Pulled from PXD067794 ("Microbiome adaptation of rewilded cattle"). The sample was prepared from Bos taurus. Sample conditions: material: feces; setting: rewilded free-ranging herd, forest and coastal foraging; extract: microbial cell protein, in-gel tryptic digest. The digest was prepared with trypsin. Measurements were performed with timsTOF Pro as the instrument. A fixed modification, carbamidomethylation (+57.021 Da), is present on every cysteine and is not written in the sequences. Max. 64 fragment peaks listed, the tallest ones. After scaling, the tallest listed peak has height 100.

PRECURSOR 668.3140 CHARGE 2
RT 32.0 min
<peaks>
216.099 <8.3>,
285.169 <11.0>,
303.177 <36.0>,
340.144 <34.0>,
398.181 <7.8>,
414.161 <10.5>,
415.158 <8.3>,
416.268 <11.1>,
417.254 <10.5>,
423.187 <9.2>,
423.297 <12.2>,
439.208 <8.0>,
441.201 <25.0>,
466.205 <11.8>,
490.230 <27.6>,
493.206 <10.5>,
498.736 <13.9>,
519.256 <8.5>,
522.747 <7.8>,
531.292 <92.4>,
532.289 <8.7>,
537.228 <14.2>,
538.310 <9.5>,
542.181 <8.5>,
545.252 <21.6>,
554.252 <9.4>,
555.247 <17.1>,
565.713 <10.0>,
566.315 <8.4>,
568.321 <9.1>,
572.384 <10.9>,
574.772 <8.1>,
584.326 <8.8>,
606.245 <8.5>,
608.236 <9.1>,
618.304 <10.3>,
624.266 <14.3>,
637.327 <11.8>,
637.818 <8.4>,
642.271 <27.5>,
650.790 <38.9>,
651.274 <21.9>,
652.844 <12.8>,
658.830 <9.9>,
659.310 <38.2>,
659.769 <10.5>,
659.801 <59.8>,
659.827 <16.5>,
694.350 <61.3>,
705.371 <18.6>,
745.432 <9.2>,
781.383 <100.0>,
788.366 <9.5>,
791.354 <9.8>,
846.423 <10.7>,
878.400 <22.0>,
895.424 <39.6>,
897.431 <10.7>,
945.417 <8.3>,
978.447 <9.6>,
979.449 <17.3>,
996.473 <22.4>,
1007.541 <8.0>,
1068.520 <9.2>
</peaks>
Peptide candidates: {"(-17.03)-QVETNSYDIQR": "99%"}
Modifications: cyclisation to pyroglutamate on the N-terminus
Chemical formula: C56H86N16O22
Theoretical neutral mass: 1334.6103 Da
Mass error: +2.4 ppm
Bonds covered: 7 of 10
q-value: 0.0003
Source protein: Villin-1 (VIL1, Q3SZP7)
Observed mass: 1334.613 Da
Marked peaks:
<peaks>
216.099 <8.3> <int. TN>,
285.169 <11.0> <?>,
303.177 <36.0> <y2>,
340.144 <34.0> <b3>,
398.181 <7.8> <?>,
414.161 <10.5> <?>,
415.158 <8.3> <?>,
416.268 <11.1> <y3>,
417.254 <10.5> <?>,
423.187 <9.2> <b4-H2O>,
423.297 <12.2> <?>,
439.208 <8.0> <y7-H2O++>,
441.201 <25.0> <b4>,
466.205 <11.8> <?>,
490.230 <27.6> <y8-NH3++>,
493.206 <10.5> <?>,
498.736 <13.9> <y8++>,
519.256 <8.5> <?>,
522.747 <7.8> <?>,
531.292 <92.4> <y4>,
532.289 <8.7> <?>,
537.228 <14.2> <b5-H2O>,
538.310 <9.5> <?>,
542.181 <8.5> <?>,
545.252 <21.6> <?>,
554.252 <9.4> <y9-H2O++>,
555.247 <17.1> <b5>,
565.713 <10.0> <?>,
566.315 <8.4> <?>,
568.321 <9.1> <?>,
572.384 <10.9> <?>,
574.772 <8.1> <?>,
584.326 <8.8> <?>,
606.245 <8.5> <?>,
608.236 <9.1> <?>,
618.304 <10.3> <?>,
624.266 <14.3> <b6-H2O>,
637.327 <11.8> <?>,
637.818 <8.4> <?>,
642.271 <27.5> <b6>,
650.790 <38.9> <?>,
651.274 <21.9> <?>,
652.844 <12.8> <?>,
658.830 <9.9> <?>,
659.310 <38.2> <prec-H2O++>,
659.769 <10.5> <?>,
659.801 <59.8> <prec-NH3++>,
659.827 <16.5> <?>,
694.350 <61.3> <y5>,
705.371 <18.6> <?>,
745.432 <9.2> <?>,
781.383 <100.0> <y6>,
788.366 <9.5> <?>,
791.354 <9.8> <?>,
846.423 <10.7> <?>,
878.400 <22.0> <y7-NH3>,
895.424 <39.6> <y7>,
897.431 <10.7> <?>,
945.417 <8.3> <?>,
978.447 <9.6> <y8-H2O>,
979.449 <17.3> <y8-NH3>,
996.473 <22.4> <y8>,
1007.541 <8.0> <?>,
1068.520 <9.2> <?>
</peaks>